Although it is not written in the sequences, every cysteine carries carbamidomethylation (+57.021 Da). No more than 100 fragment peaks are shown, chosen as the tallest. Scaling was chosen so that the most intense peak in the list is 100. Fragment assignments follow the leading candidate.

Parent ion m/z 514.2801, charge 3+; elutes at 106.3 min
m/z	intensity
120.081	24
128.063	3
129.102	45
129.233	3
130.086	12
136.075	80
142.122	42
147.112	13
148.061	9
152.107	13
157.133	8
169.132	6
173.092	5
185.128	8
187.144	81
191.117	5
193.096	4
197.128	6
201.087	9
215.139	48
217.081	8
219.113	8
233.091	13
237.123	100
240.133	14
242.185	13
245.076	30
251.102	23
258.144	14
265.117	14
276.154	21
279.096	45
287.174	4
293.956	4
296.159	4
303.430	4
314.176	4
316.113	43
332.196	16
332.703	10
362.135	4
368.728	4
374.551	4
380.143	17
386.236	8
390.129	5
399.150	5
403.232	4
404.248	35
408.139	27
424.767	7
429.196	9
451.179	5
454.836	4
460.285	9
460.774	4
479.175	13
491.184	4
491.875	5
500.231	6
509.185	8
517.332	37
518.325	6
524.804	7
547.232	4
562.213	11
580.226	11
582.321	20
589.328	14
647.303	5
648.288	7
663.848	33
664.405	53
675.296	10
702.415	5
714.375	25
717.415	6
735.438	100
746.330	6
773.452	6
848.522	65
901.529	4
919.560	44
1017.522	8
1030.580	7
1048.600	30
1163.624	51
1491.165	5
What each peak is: 147.11 = y1 +K, 276.15 = y2 +E, 404.25 = y3 +K, 517.33 = y4 +L, 664.41 = y5 +F, 332.70 = y5++, 735.44 = y6 +A, 848.52 = y7 +L, 424.77 = y7++, 919.56 = y8 +A, 460.29 = y8++, 1048.60 = y9 +E, 524.80 = y9++, 1163.62 = y10 +D, 582.32 = y10++, 663.85 = y11++ +Y, 714.38 = y12++ +T, 215.14 = b2 +IT, 129.10 = y1-H2O, 130.09 = y1-NH3, 258.14 = y2-H2O, 386.24 = y3-H2O, 1030.58 = y9-H2O, 197.13 = b2-H2O, 675.30 = b6-H2O, 187.14 = a2, 157.13 = int(AL-CO), 173.09 = int(EA-CO), 185.13 = int(AL), 191.12 = int(AF-CO), 201.09 = int(EA), 217.08 = int(DE-CO), 219.11 = int(AF), 237.12 = int(TY-CO), 242.19 = int(LK), 245.08 = int(DE), 251.10 = int(YD-CO), 265.12 = int(TY), 279.10 = int(YD), 316.11 = int(DEA), 332.20 = int(LAF), 362.14 = int(TYD-H2O), 380.14 = int(TYD), 390.13 = int(YDE-H2O), 403.23 = int(ALAF), 408.14 = int(YDE), 429.20 = int(DEAL), 479.18 = int(YDEA), 509.19 = int(TYDE), 120.08 = Imm-F, 136.08 = Imm-Y
Candidate peptides: {"ITYDEALAFLKEK": "99%"}
Mods: none | Calculated mass: 1539.8185 Da | Error: +0.0 ppm | Share of listed intensity explained: 83% | Organism: Bacillus atrophaeus | Precursor neutral mass: 1539.818 Da | Order not shown by the fragments: none

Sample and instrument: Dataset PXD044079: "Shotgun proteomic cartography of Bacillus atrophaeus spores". Material from Bacillus atrophaeus ATCC 9372 was analysed. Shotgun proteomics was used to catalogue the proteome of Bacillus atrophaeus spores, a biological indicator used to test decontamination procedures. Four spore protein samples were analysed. Protease for the digest: trypsin. Measured on Q Exactive HF.